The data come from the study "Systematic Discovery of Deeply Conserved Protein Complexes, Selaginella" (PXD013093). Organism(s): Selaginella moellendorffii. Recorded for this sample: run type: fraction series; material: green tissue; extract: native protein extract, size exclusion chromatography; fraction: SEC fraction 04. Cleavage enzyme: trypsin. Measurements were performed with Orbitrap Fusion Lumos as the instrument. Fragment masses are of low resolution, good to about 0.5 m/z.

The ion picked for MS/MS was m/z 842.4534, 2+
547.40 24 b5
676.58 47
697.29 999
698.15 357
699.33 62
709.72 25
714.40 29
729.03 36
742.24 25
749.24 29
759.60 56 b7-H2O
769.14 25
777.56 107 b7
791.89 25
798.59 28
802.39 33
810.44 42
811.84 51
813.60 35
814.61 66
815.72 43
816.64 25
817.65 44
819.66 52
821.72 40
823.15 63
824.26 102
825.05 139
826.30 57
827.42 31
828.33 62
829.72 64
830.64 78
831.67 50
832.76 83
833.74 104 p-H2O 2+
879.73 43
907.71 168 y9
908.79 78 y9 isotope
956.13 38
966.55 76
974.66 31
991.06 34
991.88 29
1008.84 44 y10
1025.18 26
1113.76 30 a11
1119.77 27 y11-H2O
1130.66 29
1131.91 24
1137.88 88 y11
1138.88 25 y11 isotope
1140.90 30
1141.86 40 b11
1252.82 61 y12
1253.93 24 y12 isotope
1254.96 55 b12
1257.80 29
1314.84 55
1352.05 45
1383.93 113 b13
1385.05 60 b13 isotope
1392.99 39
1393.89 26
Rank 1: GKFVDETPGPIIEPGK
Estimated confidence: 0.99
Chemical formula: C77H122N18O24; Calculated monoisotopic mass: 1682.8879 Da; Backbone bonds with an ion: 7 of 15; Residues whose order the peaks leave open: G1-V4, P8-I11, P14-K16